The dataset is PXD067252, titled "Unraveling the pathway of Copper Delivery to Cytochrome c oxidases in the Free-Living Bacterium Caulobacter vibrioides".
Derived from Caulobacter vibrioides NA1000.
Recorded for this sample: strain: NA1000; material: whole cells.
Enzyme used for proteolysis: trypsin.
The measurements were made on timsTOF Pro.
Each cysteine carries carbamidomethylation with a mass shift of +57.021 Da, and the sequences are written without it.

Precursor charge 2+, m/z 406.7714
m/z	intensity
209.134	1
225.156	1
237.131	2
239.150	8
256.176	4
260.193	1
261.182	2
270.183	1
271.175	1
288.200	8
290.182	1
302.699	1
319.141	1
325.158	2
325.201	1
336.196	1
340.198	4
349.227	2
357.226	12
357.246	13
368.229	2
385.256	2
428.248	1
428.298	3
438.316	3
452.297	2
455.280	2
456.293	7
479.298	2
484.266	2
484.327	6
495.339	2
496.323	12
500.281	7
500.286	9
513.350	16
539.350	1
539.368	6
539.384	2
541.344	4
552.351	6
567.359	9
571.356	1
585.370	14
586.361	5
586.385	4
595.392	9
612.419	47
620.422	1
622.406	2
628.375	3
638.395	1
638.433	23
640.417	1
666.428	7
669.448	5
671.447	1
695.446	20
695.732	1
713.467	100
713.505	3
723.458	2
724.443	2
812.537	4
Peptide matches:
* VTVRPLK (near certain)
Elemental formula: C37H69N11O9
Error: +0.3 ppm
Share of listed intensity explained: 60%
Bonds covered: 5 of 6
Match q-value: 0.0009
Observed mass: 811.528 Da
Order not shown by the fragments: P5-L6
Identified fragments: 256.176 (int(VR)) | 325.201 (b6-NH3++) | 357.226 (int(TVR)) | 357.246 (y3) | 428.298 (a4) | 456.293 (b4) | 495.339 (y4-H2O) | 496.323 (y4-NH3) | 513.350 (y4) | 595.392 (y5-NH3) | 612.419 (y5) | 638.433 (a6) | 666.428 (b6) | 713.467 (y6) | 812.537 (precursor)